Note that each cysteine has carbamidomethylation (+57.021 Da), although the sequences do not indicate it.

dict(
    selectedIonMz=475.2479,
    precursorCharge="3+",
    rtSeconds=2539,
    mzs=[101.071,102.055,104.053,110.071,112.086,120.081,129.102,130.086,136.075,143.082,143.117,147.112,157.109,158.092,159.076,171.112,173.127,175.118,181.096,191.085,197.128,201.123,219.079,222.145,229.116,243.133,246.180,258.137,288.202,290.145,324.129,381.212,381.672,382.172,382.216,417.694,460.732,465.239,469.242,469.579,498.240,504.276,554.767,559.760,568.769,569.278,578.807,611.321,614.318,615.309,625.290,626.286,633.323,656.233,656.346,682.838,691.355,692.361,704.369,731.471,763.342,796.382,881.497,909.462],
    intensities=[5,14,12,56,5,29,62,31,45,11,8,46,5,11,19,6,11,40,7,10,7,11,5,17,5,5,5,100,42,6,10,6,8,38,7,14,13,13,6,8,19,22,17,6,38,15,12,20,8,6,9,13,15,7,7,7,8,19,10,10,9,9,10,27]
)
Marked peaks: {"175.12": "y1 +R", "288.20": "y2 +L", "504.28": "y4 +SE", "633.32": "y5 +E", "796.38": "y6 +Y", "909.46": "y7 +L", "157.11": "b2++ +RR", "258.14": "b4++ +SD", "460.73": "b7++ +LYE", "568.77": "b9++ +SE", "158.09": "y1-NH3", "615.31": "y5-H2O", "498.24": "b4-NH3", "611.32": "b5-NH3", "559.76": "b9-H2O++", "469.24": "prec-H2O+++", "201.12": "int DL-CO", "229.12": "int DL", "243.13": "int EL", "102.06": "immonium E", "112.09": "immonium R-NH3", "136.08": "immonium Y", "469.58": "prec-H2O+++ iso1", "569.28": "b9++ iso1"}
Match: RRSDLYESELR (confidence 99%)
Mods: none | Monoisotopic mass: 1422.7215 Da | Error: +0.2 ppm | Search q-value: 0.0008

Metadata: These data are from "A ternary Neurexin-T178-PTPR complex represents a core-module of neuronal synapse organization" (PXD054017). Organisms in this study: Mus musculus and Rattus norvegicus. Proteolysis: trypsin. Spectra were acquired by HCD fragmentation.